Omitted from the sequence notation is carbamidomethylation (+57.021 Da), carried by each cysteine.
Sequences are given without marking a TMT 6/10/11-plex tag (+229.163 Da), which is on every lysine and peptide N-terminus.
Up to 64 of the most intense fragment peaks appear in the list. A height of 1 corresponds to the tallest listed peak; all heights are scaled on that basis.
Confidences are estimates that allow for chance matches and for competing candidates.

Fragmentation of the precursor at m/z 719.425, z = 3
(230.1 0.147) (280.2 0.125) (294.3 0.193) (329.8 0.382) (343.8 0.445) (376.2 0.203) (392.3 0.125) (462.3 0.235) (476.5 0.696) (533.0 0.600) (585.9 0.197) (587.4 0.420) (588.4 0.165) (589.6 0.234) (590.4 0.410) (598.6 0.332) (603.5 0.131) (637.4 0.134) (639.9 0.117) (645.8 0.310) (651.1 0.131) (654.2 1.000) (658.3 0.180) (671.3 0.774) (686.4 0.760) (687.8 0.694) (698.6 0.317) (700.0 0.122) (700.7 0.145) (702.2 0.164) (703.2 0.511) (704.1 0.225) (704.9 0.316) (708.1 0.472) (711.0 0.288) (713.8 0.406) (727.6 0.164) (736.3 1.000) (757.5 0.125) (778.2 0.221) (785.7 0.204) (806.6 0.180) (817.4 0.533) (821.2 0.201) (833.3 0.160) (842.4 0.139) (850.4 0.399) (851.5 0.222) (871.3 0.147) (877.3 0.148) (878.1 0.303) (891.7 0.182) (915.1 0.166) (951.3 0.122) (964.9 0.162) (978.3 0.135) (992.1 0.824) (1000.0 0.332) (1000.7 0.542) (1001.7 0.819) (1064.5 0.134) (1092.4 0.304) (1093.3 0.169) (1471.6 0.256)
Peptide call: KVPPAINQFTQALDR, probability 99%
Monoisotopic mass: 2155.2519 Da
Backbone bonds with an ion: 12 of 14
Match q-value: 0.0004
Specificity: one end was not made by the enzyme
Residues the ladder does not order: P4-A5, L13-D14
Annotated peaks: [(294.3, "b1++"), (343.8, "b2++"), (392.3, "b3++"), (476.5, "b5++"), (533.0, "b6++"), (587.4, "b1+"), (588.4, "b1+ M+1"), (589.6, "b7++"), (603.5, "y10++"), (654.2, "b8++"), (658.3, "a2+"), (686.4, "b2+"), (687.8, "y12++"), (703.2, "y6+"), (704.1, "y6+ M+1"), (713.8, "p-H2O+++"), (727.6, "b9++"), (736.3, "y13++"), (778.2, "b10++"), (785.7, "y14++"), (842.4, "b11++"), (850.4, "y7+"), (851.5, "y7+ M+1"), (877.3, "b12++"), (978.3, "y8+"), (992.1, "b14++"), (1064.5, "b6+"), (1092.4, "y9+"), (1093.3, "y9+ M+1")]

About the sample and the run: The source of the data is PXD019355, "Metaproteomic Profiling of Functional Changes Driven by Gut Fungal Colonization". The specimen is from Mus musculus. Gnotobiotic mice were colonized with a bacterial consortium, a fungal consortium, both, or kept germ-free to study how gut fungi change the host proteome. Jejunal tissue was analysed with TMT 6-plex labelling, with several samples mixed in each run. Conditions of this sample: material: jejunal tissue. The peptides result from digestion with trypsin. Instrument: Orbitrap Fusion Lumos, CID. Low-resolution MS/MS; allow 0.5 m/z on fragment masses.